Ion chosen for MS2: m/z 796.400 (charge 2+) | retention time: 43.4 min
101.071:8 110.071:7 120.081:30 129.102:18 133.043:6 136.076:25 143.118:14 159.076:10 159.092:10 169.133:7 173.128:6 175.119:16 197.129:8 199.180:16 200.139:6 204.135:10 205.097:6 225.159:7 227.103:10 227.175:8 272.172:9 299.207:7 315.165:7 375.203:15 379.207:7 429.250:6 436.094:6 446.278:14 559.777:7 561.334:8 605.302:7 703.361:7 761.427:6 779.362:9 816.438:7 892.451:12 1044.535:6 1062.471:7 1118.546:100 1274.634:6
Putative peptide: GLFGVPELSSPEGFR, good, 90%
Formula: C73H110N18O22 | Cleavages seen: 8 of 14 | Taxon: Equus caballus | Measured neutral mass: 1590.785 Da | Stretches of unproven order: G1-F3, P6-E7, P11-E12, G13-F14
Ions assigned: 1118.55: y10; 120.08: immonium F; 175.12: y1; 375.20: b4; 143.12: a2; 892.45: y8; 227.10: internal-PE; 779.36: y7; 197.13: internal-VP; 379.21: y3; 605.30: y5; 559.78: y10^2; 169.13: internal-VP-28; 1274.63: y12; 205.10: internal-FG

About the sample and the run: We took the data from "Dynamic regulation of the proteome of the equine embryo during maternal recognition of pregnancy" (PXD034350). The sample analysed here came from Equus caballus. Recorded for this sample: material: embryo (conceptus). Proteolysis: trypsin. Setup: Q Exactive HF, HCD.